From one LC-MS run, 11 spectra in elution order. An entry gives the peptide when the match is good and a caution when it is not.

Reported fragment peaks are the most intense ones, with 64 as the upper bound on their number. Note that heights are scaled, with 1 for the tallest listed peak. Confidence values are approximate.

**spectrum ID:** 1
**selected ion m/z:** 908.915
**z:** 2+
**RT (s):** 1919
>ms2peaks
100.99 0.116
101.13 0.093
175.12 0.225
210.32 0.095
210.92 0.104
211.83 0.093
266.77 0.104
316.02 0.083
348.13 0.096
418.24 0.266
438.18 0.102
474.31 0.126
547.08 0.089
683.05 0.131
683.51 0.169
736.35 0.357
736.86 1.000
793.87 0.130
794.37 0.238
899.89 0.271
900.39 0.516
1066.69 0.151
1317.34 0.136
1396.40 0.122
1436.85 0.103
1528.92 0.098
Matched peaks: none made
Rank 1: no confident match

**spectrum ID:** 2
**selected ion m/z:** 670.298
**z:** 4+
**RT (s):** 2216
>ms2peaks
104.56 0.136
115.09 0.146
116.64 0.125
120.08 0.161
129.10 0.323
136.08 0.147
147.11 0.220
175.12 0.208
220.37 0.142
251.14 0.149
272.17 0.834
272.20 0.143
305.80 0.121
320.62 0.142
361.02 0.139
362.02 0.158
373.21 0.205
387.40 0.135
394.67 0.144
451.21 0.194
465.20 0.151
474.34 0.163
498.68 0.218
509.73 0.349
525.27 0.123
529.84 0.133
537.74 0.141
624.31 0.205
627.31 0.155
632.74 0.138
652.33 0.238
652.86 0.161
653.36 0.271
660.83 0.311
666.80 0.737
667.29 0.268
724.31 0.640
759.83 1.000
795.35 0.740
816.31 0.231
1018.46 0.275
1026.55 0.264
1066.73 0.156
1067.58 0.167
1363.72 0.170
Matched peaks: 759.83 (y14 2+) | 795.35 (y15 2+) | 666.80 (y12 2+) | 724.31 (y13 2+) | 509.73 (y9 2+) | 1018.46 (y9) | 175.12 (y1) | 624.31 (y6) | 115.09 (a2)
Rank 1: AAPETC(+57.02)TSGTLAADGQEPHC(+57.02)HGTPGR
ID confidence: good
Mods: carbamidomethylation on C6 and carbamidomethylation on C20; Elemental formula: C107H168N36O41S2

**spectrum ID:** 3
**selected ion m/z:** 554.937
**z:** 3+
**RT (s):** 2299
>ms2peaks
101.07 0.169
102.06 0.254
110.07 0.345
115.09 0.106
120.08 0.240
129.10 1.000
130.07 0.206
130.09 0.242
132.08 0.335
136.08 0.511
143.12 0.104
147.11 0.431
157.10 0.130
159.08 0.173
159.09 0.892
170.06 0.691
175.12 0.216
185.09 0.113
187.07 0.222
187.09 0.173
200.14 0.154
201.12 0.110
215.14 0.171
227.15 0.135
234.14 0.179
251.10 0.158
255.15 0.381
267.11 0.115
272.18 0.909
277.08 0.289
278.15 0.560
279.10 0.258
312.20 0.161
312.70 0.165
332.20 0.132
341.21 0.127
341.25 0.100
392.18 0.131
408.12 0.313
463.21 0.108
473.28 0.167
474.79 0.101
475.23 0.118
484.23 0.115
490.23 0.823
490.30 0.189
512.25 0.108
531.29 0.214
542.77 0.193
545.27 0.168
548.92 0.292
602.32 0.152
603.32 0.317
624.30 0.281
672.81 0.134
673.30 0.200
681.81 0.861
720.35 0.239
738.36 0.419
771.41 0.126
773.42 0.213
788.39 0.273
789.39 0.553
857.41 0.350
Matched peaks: none made
Rank 1: none found

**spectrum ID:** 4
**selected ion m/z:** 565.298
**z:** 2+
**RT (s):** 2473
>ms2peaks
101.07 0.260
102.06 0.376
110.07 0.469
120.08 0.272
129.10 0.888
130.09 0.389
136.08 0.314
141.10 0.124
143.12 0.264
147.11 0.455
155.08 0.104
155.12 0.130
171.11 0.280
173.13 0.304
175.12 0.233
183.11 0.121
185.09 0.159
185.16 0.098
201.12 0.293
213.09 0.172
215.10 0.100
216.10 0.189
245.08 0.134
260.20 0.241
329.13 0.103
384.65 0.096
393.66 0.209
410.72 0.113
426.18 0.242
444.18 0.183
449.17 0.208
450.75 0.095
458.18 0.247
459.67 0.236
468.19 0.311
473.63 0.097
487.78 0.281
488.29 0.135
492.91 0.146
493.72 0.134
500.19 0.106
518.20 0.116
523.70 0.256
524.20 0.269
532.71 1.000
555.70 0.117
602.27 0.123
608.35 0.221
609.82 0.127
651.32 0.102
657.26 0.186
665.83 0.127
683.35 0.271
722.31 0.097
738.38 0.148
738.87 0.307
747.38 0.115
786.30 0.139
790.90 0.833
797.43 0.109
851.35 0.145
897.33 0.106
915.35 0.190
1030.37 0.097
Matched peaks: none made
Rank 1: none found

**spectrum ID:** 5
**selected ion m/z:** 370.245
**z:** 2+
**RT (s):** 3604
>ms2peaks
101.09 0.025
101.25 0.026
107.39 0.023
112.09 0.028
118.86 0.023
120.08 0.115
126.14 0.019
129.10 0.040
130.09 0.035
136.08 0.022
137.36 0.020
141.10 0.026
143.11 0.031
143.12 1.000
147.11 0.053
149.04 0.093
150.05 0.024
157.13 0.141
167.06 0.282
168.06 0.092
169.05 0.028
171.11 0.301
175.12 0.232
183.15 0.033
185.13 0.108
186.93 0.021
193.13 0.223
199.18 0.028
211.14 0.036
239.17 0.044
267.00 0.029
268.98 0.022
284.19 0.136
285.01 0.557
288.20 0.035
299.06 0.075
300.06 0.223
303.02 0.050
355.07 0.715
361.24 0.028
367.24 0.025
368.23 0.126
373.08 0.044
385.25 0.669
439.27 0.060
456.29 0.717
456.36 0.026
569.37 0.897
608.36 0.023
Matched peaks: 143.12 (a2) | 569.37 (y5) | 456.29 (y4) | 385.25 (y3) | 171.11 (b2) | 175.12 (y1) | 157.13 (internal LA-CO) | 284.19 (b3) | 368.23 (y3-NH3) | 185.13 (internal LA) | 439.27 (y4-NH3) | 211.14 (internal PL) | 288.20 (y2) | 183.15 (internal PL-CO) | 112.09 (imm(R-NH3)) | 361.24 (precursor-H2O 2+) | 367.24 (y3-H2O)
Rank 1: GLLAPLR
ID confidence: fair

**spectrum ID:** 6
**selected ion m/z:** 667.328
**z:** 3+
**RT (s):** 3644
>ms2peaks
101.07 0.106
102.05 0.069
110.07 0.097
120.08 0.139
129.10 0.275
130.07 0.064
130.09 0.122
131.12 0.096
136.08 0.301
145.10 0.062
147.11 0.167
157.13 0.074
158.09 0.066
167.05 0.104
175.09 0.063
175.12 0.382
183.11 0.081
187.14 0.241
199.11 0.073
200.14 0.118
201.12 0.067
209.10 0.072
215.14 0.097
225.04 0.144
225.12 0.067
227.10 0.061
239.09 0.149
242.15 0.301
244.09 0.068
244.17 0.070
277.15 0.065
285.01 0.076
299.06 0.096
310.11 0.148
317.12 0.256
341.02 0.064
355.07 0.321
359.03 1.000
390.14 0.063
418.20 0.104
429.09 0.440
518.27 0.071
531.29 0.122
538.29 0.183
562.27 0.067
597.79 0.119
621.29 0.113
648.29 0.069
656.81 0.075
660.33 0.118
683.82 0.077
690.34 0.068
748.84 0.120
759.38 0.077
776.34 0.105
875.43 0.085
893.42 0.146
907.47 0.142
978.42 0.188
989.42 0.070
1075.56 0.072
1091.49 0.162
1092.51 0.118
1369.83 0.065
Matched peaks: 175.12 (y1) | 187.14 (a2) | 893.42 (y17 2+) | 531.29 (y5) | 660.33 (y6) | 621.29 (b12 2+) | 418.20 (y4) | 215.14 (b2) | 244.17 (a3) | 102.05 (imm(E)) | 158.09 (y1-NH3)
Rank 1: TLGRPGNLSDDDVELGGER
ID confidence: good
Mods: none; Elemental formula: C81H134N26O33

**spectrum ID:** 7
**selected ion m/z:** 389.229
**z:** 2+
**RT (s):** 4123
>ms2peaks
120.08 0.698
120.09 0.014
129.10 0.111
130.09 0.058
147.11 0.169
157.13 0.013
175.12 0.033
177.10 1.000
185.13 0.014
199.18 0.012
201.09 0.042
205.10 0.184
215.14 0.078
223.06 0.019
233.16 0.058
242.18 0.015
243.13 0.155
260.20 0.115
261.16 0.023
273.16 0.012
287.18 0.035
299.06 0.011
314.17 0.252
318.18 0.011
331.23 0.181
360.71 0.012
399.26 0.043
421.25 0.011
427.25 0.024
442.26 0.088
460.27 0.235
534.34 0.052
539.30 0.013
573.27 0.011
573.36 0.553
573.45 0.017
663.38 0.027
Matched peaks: 177.10 (a2) | 120.08 (imm(F)) | 573.36 (y5) | 314.17 (internal LEA) | 460.27 (y4) | 205.10 (b2) | 331.23 (y3) | 147.11 (y1) | 243.13 (internal LE) | 260.20 (y2) | 129.10 (y1-H2O) | 442.26 (y4-H2O) | 215.14 (internal LE-CO) | 130.09 (y1-NH3) | 233.16 (internal FL-CO) | 201.09 (internal EA) | 287.18 (y5 2+) | 427.25 (internal LEAL) | 261.16 (internal FL) | 242.18 (y2-H2O) | 185.13 (internal AL) | 157.13 (internal AL-CO) | 360.71 (y6 2+) | 318.18 (b3)
Rank 1: GFLEALK
ID confidence: good
Mods: none; Elemental formula: C37H60N8O10

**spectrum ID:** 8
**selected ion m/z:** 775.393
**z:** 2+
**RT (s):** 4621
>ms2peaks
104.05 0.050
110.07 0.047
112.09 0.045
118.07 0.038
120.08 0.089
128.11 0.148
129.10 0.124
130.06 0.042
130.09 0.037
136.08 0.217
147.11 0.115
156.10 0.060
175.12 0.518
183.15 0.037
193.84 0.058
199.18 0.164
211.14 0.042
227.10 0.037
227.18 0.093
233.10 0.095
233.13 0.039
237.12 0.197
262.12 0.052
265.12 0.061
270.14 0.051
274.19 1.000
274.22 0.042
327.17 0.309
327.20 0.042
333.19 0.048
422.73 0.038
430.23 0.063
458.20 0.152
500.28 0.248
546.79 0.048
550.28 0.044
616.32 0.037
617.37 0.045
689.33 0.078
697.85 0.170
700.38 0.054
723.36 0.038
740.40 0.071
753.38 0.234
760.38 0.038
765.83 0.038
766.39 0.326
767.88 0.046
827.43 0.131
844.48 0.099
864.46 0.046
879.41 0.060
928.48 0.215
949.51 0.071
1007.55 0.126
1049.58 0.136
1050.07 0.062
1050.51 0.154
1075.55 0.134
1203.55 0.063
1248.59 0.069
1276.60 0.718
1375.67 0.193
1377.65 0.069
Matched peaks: none made
Rank 1: no reliable match

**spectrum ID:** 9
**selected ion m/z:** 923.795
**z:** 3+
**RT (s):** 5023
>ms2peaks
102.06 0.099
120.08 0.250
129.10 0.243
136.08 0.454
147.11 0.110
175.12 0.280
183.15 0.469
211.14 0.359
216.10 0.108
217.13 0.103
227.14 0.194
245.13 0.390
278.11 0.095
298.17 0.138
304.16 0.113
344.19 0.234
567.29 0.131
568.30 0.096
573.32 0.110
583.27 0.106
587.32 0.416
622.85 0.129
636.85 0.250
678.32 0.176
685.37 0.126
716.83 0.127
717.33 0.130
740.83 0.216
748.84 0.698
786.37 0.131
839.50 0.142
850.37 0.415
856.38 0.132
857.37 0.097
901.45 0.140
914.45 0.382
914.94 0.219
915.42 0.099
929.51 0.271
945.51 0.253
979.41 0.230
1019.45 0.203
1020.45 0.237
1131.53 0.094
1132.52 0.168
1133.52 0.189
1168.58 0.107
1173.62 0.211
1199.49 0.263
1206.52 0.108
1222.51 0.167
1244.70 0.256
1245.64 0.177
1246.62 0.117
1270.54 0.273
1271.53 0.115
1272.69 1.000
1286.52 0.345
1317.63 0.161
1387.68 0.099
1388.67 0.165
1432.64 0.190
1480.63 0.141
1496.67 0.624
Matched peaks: none made
Rank 1: unidentified

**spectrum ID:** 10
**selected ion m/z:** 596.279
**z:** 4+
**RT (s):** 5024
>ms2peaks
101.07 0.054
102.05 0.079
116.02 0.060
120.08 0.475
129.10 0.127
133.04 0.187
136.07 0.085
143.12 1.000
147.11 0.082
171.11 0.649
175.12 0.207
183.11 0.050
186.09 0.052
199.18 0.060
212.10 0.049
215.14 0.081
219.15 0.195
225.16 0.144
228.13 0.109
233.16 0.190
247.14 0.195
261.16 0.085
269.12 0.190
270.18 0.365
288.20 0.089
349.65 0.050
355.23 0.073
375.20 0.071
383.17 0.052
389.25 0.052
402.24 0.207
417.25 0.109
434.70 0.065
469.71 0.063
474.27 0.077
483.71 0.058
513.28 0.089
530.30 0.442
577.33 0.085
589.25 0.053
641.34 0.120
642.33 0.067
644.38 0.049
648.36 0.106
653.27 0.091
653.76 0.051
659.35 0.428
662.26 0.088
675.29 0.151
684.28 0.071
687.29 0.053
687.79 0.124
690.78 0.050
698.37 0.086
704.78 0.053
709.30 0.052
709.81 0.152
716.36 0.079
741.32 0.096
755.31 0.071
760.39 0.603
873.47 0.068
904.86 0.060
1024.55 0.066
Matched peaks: none made
Rank 1: not identified

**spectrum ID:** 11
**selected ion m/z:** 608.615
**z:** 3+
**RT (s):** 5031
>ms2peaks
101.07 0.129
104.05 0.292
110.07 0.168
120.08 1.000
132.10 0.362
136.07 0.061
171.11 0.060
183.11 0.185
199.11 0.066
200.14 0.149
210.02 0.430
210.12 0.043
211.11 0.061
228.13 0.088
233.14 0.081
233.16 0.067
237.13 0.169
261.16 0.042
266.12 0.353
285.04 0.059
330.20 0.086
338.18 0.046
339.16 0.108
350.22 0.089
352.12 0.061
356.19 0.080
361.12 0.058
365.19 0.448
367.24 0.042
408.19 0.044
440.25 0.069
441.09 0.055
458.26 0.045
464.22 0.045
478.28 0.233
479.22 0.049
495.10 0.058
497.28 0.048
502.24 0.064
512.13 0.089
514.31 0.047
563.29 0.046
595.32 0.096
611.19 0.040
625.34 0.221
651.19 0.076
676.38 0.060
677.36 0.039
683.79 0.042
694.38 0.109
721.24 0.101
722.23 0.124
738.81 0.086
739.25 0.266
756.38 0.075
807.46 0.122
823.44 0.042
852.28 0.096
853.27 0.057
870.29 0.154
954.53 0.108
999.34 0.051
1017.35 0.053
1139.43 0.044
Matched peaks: none made
Rank 1: no confident match

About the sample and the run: The sample material stems from Marchantia polymorpha. Protease used: trypsin. Fragmentation: HCD; instrument: Q Exactive Plus.